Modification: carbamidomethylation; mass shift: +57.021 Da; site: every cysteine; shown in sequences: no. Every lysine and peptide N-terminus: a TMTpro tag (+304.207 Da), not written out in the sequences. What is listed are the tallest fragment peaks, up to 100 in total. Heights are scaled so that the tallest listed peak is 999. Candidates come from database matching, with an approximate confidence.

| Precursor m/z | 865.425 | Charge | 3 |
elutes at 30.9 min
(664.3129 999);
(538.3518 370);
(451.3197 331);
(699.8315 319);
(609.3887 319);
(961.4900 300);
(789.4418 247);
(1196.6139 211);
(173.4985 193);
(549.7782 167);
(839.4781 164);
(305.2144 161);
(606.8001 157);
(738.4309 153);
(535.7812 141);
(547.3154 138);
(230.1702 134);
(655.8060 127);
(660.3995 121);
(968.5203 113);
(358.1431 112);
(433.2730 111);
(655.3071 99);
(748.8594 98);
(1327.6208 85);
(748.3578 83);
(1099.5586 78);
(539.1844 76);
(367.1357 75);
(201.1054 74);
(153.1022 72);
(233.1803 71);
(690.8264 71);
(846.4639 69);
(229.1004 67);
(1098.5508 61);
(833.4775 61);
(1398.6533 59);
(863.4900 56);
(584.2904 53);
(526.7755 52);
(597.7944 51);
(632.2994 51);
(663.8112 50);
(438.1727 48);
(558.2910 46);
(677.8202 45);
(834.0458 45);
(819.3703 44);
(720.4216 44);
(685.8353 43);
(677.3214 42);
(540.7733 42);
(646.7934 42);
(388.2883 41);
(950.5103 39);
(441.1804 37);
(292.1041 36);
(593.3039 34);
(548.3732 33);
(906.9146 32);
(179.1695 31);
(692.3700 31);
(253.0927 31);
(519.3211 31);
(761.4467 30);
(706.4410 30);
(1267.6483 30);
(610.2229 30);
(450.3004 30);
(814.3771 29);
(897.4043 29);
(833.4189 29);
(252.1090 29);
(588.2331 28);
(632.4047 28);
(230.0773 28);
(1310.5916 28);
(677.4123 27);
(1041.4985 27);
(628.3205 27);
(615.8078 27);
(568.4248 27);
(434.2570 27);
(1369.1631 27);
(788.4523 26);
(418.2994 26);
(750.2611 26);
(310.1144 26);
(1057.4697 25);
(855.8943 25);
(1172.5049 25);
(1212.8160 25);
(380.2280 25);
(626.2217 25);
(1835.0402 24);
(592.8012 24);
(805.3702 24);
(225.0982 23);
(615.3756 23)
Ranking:
1) QNLEGDHNDAPMETEASK [high, 99%]
Elemental formula: C95[13C]14H174N26[15N]4O40S | Explained intensity: 73% | Backbone bonds with an ion: 17 of 17 | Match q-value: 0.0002 | Protein: Heat shock 70 kDa protein 4L (Hspa4l, F7F2F3) | Species: Rattus norvegicus | Precursor neutral mass: 2593.253 Da
Identified fragments: b9^2 = 664.3129, y2 = 538.3518, y1 = 451.3197, b10^2 = 699.8315, y3 = 609.3887, b6 = 961.4900, b4 = 789.4418, y8 = 1196.6139, b7^2 = 549.7782, y5 = 839.4781, tag ion = 305.2144, b8^2 = 606.8001, y4 = 738.4309, b2 = 547.3154, b9-NH3^2 = 655.8060, b3 = 660.3995, y6 = 968.5203, int(PME) = 358.1431, b1 = 433.2730, b9-H2O^2 = 655.3071, y11^2 = 748.8594, b9 = 1327.6208, b11^2 = 748.3578, y7 = 1099.5586, int(DHN) = 367.1357, int(PM-CO) = 201.1054, b10-H2O^2 = 690.8264, b5 = 846.4639, int(PM) = 229.1004, b7 = 1098.5508, b10 = 1398.6533, b8-H2O^2 = 597.7944, int(HNDA) = 438.1727, y4-H2O = 720.4216, b7-H2O^2 = 540.7733, y6-H2O = 950.5103, int(DH) = 253.0927, a2 = 519.3211, a4 = 761.4467, y9 = 1267.6483, int(HN) = 252.1090, int(PMETE) = 588.2331, a3 = 632.4047, int(ND) = 230.0773, b9-NH3 = 1310.5916, int(GDH) = 310.1144, b12-NH3^2 = 805.3702, int(DH-CO) = 225.0982

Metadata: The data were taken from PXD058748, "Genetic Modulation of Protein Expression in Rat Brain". Biological source: Rattus norvegicus. Conditions of this sample: material: whole brain. Cleaved with trypsin. Instrument: Orbitrap Fusion, HCD.